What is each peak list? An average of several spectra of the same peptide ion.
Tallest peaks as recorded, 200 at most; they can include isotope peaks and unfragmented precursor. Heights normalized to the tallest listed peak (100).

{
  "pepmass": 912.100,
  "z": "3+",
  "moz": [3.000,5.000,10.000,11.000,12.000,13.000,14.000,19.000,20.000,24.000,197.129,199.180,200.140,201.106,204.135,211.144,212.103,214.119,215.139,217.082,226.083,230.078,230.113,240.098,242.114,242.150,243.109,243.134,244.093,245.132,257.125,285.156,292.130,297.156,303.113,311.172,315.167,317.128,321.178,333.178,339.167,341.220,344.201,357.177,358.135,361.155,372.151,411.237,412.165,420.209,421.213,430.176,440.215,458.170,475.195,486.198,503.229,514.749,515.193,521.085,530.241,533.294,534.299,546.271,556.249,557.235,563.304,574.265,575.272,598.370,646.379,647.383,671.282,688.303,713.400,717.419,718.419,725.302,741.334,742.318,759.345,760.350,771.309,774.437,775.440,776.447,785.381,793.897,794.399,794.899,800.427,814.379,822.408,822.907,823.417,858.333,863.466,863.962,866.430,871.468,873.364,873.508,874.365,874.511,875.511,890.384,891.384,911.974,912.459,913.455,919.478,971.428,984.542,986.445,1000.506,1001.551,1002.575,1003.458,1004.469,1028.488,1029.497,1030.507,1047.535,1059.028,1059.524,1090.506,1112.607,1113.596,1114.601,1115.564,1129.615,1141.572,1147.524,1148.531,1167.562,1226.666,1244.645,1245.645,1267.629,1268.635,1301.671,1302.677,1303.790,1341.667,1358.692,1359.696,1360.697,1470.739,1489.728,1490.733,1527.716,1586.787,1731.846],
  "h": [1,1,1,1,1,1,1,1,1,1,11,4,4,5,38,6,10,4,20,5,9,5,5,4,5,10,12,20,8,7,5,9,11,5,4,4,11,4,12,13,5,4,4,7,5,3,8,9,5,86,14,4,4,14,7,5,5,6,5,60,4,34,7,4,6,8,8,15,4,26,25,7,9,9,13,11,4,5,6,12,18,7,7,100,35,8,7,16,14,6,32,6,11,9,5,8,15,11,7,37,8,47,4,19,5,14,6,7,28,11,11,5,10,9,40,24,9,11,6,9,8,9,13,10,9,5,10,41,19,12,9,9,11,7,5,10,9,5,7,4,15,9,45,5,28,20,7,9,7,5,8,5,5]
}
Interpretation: ATGMNVN[+0.9840]AMLSGPMGGDQQVGALISEGK
P(correct): 98%
Modifications: deamidation on N7 | Elemental formula: C112H188N32O41S3 | Calculated mass: 2733.2772 Da | Bond coverage: 19 of 27 | Protein: Methylglyoxal synthase (mgsA, P0A731)
Fragment assignments:
y2: 204.14
y3: 333.18
y4: 420.21
y5: 533.29
y6: 646.38
y7: 717.42
y8: 774.44
y9: 873.51
y11: 1129.62
y12: 1244.65
y13: 1301.67
y14: 1358.69
y15: 1489.73
y16: 1586.79
y16^2: 793.90
y17^2: 822.41
b3: 230.11
b4: 361.16
b5: 475.20
b6: 574.27
y3-H2O: 315.17
y10-NH3: 984.54
y14-NH3: 1341.67
y16-NH3^2: 785.38
b3-H2O: 212.10
b5-NH3: 458.17
b6-NH3: 557.24
b7-H2O: 671.28
b8-H2O: 742.32
b9-H2O: 873.36
b10-H2O: 986.45
a6: 546.27
int NV: 214.12
int SE: 217.08
int GGD: 230.08
int SGP: 242.11
int GAL: 242.15
int DQ: 244.09
int ML: 245.13
int QQ: 257.13
int QVG: 285.16
int GMN: 303.11
int VGAL: 341.22
int GGDQ: 358.14
int DQQ: 372.15
y4 iso1: 421.21
y5 iso1: 534.30
b6 iso1: 575.27
y6 iso1: 647.38
y7 iso1: 718.42
y8 iso1: 775.44
y8 iso2: 776.45
y16^2 iso1: 794.40
y16^2 iso2: 794.90
y17^2 iso1: 822.91
y17^2 iso2: 823.42
b9-H2O iso1: 874.37
y9 iso1: 874.51
y9 iso2: 875.51
y12 iso1: 1245.65
y13 iso1: 1302.68
y14 iso1: 1359.70
y14 iso2: 1360.70
y15 iso1: 1490.73

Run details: The sample is from Escherichia coli. Frag. method: HCD.